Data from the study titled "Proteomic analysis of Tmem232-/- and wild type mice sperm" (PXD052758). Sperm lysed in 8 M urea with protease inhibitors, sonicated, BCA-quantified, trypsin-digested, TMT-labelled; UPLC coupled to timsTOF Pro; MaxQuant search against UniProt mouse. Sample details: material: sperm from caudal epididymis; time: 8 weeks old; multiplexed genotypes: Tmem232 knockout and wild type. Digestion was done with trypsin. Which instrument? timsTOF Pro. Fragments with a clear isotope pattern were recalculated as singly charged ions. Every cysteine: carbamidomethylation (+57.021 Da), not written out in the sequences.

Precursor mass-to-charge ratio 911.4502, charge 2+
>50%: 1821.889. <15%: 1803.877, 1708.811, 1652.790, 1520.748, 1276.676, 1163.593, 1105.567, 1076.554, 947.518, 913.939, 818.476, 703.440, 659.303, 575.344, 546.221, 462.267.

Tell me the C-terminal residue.
R = arginine.

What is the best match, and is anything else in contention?
LGMDELSEEDKLTVSR
Estimated confidence: 0.99

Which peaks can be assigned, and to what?
462.27 y4; 575.34 y5; 703.44 y6; 818.48 y7; 947.52 y8; 1076.55 y9; 1163.59 y10; 1276.68 y11; 1520.75 y13; 1708.81 y15; 546.22 b5; 659.30 b6; 1821.89 parent

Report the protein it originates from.
ATP synthase F(1) complex catalytic subunit beta, mitochondrial (Atp5f1b, P56480), residues 441 to 456.

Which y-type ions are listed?
y4, y5, y6, y7, y8, y9, y10, y11, y13 and y15.

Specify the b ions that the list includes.
b5 and b6.

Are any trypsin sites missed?
Yes, 1: after K11.